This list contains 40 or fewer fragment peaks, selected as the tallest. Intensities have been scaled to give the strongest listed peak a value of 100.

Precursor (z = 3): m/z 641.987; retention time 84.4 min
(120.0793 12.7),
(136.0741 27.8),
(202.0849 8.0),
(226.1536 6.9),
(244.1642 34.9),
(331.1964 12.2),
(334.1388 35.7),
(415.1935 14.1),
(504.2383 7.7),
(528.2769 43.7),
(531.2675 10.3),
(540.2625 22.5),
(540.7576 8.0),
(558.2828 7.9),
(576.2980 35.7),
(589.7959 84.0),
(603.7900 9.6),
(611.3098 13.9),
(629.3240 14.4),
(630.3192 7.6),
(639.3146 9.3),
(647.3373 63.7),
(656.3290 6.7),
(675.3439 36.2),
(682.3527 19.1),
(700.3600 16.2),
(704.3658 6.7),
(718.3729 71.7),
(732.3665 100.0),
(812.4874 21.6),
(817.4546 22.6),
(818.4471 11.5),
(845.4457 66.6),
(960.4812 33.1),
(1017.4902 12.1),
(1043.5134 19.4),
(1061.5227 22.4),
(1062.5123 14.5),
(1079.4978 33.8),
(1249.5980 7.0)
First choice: unassigned

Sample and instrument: Experimental condition: organism: Saccharomyces cerevisiae. Proteins were subjected to digestion with trypsin. Acquired with HCD fragmentation.